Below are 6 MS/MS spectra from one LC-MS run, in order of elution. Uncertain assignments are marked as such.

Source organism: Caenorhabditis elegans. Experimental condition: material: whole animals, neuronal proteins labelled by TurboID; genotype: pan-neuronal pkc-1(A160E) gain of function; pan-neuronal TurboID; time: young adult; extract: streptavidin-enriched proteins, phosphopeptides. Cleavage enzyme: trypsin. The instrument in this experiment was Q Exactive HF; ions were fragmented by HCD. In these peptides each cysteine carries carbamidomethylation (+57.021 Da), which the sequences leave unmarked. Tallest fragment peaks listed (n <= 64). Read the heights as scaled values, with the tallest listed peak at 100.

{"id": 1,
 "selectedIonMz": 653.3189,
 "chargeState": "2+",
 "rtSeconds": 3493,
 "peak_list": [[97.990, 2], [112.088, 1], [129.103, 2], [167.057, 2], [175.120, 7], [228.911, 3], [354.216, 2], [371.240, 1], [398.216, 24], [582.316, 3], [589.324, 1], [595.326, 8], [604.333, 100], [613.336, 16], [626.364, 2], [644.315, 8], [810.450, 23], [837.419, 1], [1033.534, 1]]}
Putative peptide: RTAS(ph)PSPSAPVR, fairly confident, 85% or anything else, doubtful, 15%
Species: Caenorhabditis elegans
Observed mass: 1304.623 Da
Order taken from the database: R1-S4, P5-S6, P7-A9, P10-V11
Peaks accounted for: 112.088 = immonium R-NH3, 175.120 = y1, 354.216 = y3-NH3, 371.240 = y3, 398.216 = b4-H3PO4, 604.333 = prec-H3PO4++, 626.364 = y6, 644.315 = prec-H2O++, 810.450 = y8, 837.419 = b9-H3PO4, 1033.534 = b11-H3PO4

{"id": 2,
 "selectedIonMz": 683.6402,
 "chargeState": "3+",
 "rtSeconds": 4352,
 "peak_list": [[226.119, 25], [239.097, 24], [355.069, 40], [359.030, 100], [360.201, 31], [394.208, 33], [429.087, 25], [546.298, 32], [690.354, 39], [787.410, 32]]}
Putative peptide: FSKPQYDSAAS(ph)PGSSVAGGR, doubtful, 25% or FS(ph)KPQYDSAASPGSSVAGGR, doubtful, 15% or FSKPQYDS(ph)AASPGSSVAGGR, doubtful, 15% or anything else, tentative, 45%
The site of the modification is ambiguous.
Observed mass: 2047.899 Da
Peaks accounted for (top candidate): 226.119 = int(PQ), 360.201 = y4, 394.208 = y9++, 546.298 = y6, 690.354 = y8, 787.410 = y9

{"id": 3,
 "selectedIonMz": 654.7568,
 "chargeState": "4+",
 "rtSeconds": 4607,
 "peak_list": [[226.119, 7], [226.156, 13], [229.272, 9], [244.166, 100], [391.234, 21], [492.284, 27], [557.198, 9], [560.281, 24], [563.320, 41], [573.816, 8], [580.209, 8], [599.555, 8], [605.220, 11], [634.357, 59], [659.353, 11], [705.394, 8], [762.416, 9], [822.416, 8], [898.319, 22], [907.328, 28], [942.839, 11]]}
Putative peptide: (ac)-S(ph)DDHHDDEHFHTGDSGAAATFPK, doubtful, 35% or (ac)-SDDHHDDEHFHTGDS(ph)GAAATFPK, doubtful, 30% or (ac)-SDDHHDDEHFHT(ph)GDSGAAATFPK, doubtful, 25%
The site of the modification is ambiguous.
Species: Caenorhabditis elegans
Observed mass: 2614.998 Da
Peaks accounted for (top candidate): 226.156 = y2-H2O, 244.166 = y2, 391.234 = y3, 492.284 = y4, 563.320 = y5, 634.357 = y6, 705.394 = y7, 762.416 = y8, 907.328 = b16-H3PO4++, 942.839 = b17-H3PO4++

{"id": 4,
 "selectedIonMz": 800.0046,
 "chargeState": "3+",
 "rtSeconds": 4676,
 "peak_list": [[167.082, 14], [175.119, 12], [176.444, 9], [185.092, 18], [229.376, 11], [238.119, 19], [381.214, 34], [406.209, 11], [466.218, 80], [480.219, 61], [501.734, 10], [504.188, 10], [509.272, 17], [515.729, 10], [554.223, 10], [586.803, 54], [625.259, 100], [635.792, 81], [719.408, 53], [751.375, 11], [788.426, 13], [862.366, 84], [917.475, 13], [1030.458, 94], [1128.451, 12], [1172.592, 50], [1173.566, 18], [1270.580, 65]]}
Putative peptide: VDSHDAPAS(ph)PAPSAES(ph)PIQAYK, fairly confident, 90%
Species: Caenorhabditis elegans
Observed mass: 2396.992 Da
Order taken from the database: V1-D5, P7-A11, P12-S16, P17-I18, A20-K22
Peaks accounted for: 167.082 = int(PS-H2O), 185.092 = int(PS), 381.214 = y3, 480.219 = b10-H3PO4++, 504.188 = int(PAS(ph)PA), 509.272 = y4, 515.729 = b11-H3PO4++, 554.223 = b5, 586.803 = y11-H3PO4++, 625.259 = b6, 635.792 = y11++, 719.408 = y6, 788.426 = y7-H3PO4, 862.366 = b9-H3PO4, 917.475 = y8-H3PO4, 1030.458 = b11-H3PO4, 1128.451 = b11, 1172.592 = y11-H3PO4, 1270.580 = y11

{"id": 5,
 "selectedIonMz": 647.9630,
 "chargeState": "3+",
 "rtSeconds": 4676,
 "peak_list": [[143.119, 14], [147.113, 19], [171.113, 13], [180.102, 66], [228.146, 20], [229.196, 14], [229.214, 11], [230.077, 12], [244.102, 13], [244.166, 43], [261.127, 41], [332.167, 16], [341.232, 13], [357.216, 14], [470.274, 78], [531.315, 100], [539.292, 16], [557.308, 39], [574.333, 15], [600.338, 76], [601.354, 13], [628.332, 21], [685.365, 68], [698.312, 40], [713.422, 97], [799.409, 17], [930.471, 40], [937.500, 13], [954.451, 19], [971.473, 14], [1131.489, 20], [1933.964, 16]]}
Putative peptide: ARLESQNDGCLS(ph)PSSLK, fairly confident, 95%
Species: Caenorhabditis elegans
Observed mass: 1940.867 Da
Order taken from the database: A1-R2, D8-G9, P13-L16
Peaks accounted for: 147.113 = y1, 228.146 = b2, 230.077 = int(ND), 341.232 = b3, 357.216 = y7-H3PO4++, 470.274 = b4, 531.315 = y5, 539.292 = b5-H2O, 557.308 = b5, 600.338 = y6-H3PO4, 685.365 = b6, 698.312 = y6, 713.422 = y7-H3PO4, 799.409 = b7, 930.471 = y9-H3PO4, 971.473 = b9, 1131.489 = b10

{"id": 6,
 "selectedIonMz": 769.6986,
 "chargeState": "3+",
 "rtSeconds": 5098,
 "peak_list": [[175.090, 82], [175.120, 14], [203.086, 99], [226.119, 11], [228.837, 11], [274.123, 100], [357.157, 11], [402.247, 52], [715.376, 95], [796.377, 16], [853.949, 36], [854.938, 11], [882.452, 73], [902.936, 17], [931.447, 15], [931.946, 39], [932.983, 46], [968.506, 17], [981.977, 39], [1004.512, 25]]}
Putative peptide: AMAATGPVQEEGRIT(ph)PTDINR, fairly confident, 90%
Species: Caenorhabditis elegans
Observed mass: 2306.074 Da
Order taken from the database: A1-M2, P7-T15, P16-D18, I19-N20
Peaks accounted for: 175.090 = a2, 175.120 = y1, 203.086 = b2, 274.123 = b3, 402.247 = y3, 715.376 = y6, 853.949 = y15-H3PO4++, 882.452 = y16-H3PO4++, 902.936 = y15++, 931.447 = y16++, 932.983 = y17-H3PO4++, 968.506 = y18-H3PO4++, 981.977 = y17++